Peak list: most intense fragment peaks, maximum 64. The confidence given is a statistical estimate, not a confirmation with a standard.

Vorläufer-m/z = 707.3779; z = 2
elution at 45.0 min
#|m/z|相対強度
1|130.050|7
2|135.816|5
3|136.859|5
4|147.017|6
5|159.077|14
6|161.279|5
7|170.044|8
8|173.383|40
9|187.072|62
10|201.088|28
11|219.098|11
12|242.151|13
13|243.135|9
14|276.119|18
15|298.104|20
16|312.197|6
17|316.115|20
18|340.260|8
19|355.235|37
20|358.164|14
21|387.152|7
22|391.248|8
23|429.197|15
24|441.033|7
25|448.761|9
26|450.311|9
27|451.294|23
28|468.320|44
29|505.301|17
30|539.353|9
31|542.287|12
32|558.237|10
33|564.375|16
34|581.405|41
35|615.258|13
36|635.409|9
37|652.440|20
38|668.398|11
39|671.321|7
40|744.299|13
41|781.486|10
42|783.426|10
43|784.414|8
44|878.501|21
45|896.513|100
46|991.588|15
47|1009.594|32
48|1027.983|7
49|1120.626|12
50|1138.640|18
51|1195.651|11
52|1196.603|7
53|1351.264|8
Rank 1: QLLIIAEDLEGEA, 0.99
Modifications: none | Monoisotopic mass: 1412.7399 Da | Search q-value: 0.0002 | From protein: Chaperonin GroEL (groEL2, A0A0D8FX83) | Species: Ferrimicrobium acidiphilum | Measured neutral mass: 1412.741 Da
Peak labels: 219.098: y2; 276.119: y3; 242.151: b2; 355.235: b3; 468.320: b4; 581.405: b5; 652.440: b6; 781.486: b7; 896.513: b8; 1009.594: b9; 1138.640: b10; 1195.651: b11; 201.088: y2-18; 387.152: y4-18; 615.258: y6-18; 744.299: y7-18; 450.311: b4-18; 451.294: b4-17; 564.375: b5-17; 635.409: b6-17; 878.501: b8-18; 991.588: b9-18; 1120.626: b10-18; 159.077: int. EG-28; 187.072: int. EG; 243.135: int. LE; 298.104: int. AED-18; 316.115: int. AED; 340.260: int. LLI; 358.164: int. EDL; 429.197: int. IAED

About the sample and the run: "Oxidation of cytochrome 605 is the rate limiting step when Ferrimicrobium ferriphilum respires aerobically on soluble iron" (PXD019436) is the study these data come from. Biological source: Ferrimicrobium acidiphilum DSM 19497. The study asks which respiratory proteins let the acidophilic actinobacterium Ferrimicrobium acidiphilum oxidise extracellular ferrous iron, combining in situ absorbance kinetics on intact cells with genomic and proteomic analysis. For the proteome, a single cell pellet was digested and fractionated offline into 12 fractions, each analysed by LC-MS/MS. Sample conditions: strain: DSM 19497; material: cells. The digestion used trypsin. The mass spectrometer used was Orbitrap Fusion, with HCD as the fragmentation method.